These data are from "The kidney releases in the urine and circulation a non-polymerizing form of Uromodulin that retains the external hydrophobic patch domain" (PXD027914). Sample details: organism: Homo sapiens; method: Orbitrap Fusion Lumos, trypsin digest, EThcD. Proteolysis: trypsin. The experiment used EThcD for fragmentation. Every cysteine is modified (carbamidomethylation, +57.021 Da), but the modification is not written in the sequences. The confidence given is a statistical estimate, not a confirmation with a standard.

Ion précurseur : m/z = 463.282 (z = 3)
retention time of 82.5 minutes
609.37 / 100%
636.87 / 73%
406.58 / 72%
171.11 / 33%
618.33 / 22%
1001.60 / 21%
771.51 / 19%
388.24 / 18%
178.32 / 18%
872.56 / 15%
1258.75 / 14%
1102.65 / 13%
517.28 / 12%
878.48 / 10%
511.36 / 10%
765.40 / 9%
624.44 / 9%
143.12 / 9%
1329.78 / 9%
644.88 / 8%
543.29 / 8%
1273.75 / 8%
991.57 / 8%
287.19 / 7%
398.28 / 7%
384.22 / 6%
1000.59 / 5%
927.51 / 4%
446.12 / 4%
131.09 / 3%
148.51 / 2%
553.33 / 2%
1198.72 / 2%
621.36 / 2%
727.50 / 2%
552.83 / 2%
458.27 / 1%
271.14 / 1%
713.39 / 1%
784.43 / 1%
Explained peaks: 609.37: y10++, 406.58: y10+++, 644.88: y11++, 131.09: z1, 287.19: z2, 388.24: z3, 517.28: z4, 618.33: z5, 765.40: z6, 878.48: z7, 991.57: z8, 552.83: z9++, 636.87: z11++, 171.11: b2, 621.36: b11++, 398.28: c4, 511.36: c5, 624.44: c6, 771.51: c7, 872.56: c8, 1001.60: c9, 1102.65: c10, 1258.75: c11, 1273.75: z11+H, 1000.59: c9-H, 143.12: a2, 553.33: z9++ isotope
Best candidate: VAPLLLFTETRK, 0.99
PTMs: none | Theoretical neutral mass: 1386.8235 Da | Intensity explained: 90% | Neutral mass: 1386.824 Da